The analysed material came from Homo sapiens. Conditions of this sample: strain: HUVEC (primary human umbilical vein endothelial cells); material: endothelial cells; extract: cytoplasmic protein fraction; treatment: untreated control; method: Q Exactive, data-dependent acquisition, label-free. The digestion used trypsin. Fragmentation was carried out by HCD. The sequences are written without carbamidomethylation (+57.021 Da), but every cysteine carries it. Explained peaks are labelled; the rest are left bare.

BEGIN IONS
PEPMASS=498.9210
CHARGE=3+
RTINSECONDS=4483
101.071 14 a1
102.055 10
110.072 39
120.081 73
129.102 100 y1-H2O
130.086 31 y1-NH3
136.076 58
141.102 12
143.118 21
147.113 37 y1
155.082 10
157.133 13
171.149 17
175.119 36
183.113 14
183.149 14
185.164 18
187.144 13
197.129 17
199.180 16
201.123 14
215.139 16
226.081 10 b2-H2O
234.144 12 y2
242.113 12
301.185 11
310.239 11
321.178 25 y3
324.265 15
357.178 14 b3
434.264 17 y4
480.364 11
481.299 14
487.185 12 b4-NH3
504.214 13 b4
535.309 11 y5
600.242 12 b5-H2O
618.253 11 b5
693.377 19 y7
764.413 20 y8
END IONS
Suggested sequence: QDLM(+15.99)NIAGTTLSSK (secure, 99%)
Molecular formula: C61H107N17O24S
Calculated monoisotopic mass: 1493.7396 Da
Backbone bonds with an ion: 10 of 13
Species: Homo sapiens
Precursor neutral mass: 1493.741 Da